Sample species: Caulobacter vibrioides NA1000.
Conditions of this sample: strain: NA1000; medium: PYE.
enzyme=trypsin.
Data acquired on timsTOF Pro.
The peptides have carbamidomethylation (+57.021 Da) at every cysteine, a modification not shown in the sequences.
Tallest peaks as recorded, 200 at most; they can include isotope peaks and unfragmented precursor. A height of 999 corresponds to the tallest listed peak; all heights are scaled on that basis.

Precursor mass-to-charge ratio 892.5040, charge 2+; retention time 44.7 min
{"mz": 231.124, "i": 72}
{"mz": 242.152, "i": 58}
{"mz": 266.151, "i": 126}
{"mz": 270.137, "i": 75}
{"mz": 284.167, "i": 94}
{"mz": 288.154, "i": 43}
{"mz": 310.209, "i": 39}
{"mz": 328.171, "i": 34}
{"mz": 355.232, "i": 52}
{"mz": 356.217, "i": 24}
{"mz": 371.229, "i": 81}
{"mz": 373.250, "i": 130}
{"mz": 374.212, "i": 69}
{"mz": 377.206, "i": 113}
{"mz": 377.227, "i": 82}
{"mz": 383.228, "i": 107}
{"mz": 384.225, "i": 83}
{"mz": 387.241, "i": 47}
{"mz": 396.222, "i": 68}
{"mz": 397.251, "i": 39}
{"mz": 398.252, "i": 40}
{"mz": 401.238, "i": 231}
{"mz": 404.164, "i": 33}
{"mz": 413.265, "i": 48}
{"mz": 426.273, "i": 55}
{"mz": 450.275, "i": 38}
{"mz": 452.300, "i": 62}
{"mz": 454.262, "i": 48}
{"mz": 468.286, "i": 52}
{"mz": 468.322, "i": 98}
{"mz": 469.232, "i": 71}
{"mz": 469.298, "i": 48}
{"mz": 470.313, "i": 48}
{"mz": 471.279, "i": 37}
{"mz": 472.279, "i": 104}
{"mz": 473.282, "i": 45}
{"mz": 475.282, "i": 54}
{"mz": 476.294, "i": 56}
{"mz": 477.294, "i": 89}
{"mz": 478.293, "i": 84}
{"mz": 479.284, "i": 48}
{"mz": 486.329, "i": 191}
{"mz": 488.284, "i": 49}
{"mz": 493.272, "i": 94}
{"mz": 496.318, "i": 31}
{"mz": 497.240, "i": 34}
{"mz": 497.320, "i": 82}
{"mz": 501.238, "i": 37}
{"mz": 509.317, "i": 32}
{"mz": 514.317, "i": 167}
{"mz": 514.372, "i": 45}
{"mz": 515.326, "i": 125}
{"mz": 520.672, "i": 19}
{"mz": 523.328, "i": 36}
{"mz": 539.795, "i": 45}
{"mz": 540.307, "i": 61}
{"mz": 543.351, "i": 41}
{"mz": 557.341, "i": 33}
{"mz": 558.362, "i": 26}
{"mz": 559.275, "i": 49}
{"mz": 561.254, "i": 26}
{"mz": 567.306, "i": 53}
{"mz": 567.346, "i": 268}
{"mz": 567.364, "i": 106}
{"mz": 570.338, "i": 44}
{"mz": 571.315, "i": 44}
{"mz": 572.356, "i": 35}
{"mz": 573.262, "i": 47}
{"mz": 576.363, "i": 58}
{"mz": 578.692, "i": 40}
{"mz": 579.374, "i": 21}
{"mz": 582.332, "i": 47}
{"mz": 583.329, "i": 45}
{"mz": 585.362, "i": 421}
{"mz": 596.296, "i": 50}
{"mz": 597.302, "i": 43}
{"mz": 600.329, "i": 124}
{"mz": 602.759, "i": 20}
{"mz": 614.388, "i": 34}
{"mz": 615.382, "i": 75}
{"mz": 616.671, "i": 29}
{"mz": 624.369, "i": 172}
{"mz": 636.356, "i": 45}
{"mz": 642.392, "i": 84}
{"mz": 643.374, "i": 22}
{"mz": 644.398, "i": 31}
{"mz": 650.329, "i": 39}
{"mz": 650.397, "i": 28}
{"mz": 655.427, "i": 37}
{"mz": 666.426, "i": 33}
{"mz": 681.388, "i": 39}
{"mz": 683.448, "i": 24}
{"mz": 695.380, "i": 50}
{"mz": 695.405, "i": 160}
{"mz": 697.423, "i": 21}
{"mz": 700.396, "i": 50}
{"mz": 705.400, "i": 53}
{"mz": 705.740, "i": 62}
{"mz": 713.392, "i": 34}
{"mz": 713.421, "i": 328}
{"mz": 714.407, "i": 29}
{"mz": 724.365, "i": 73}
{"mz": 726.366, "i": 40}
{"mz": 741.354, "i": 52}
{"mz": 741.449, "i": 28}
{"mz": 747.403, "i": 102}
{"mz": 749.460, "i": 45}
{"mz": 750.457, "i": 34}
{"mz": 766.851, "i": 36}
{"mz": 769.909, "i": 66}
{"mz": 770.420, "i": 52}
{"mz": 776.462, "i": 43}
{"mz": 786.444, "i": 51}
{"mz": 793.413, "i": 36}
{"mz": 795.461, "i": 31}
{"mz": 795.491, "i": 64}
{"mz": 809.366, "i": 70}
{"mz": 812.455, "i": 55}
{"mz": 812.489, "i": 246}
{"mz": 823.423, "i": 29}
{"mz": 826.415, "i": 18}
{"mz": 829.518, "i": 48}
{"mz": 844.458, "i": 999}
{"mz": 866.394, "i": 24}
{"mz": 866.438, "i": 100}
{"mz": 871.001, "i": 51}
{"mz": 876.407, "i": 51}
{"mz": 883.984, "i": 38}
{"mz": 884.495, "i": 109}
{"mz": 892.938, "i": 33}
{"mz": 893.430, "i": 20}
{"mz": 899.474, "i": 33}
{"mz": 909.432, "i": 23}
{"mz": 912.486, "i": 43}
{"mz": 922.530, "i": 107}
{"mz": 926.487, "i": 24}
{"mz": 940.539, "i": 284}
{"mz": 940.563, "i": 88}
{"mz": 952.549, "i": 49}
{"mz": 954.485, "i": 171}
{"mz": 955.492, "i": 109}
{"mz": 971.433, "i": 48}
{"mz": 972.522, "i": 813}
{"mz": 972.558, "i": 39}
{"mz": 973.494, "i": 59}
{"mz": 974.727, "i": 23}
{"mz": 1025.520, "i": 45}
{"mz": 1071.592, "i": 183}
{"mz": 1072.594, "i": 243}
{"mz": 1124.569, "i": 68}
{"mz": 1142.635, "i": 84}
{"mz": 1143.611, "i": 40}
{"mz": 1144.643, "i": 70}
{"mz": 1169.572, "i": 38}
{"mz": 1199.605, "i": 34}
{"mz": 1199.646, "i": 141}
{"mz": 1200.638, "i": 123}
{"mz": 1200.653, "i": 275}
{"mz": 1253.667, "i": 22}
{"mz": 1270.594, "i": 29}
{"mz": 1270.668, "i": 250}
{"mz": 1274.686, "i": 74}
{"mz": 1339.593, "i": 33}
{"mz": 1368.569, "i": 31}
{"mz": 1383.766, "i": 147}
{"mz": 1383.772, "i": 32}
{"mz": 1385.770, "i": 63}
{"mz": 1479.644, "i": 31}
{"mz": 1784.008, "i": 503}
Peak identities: y3 (377.227); y4 (476.294); y7 (747.403); y8 (844.458); y9 (972.522); y10 (1071.592); y11 (1142.635); y12 (1199.646); y12^2 (600.329); y13 (1270.668); y14 (1383.766); b4 (401.238); b5 (514.317); b6 (585.362); b7 (642.392); b8 (713.421); b9 (812.489); b10 (940.539); y13-NH3 (1253.667); b4-H2O (383.228); b5-H2O (496.318); b6-H2O (567.346); b7-H2O (624.369); b8-H2O (695.405); b10-H2O (922.530); a5 (486.329); a7 (614.388); prec-NH3^2 (883.984); prec (1784.008); LAG internal (242.152); TSV internal (288.154); SVLA internal (371.229); AVQP internal (396.222); y10 13C (1072.594)
Match: LTSVLAGAVQPGDVVMVK, confident
Modified residues: none | Calculated mass: 1782.9914 Da | Bonds covered: 10 of 17 | Observed mass: 1782.993 Da | Order taken from the database: L1-V4, G12-V14, M16-K18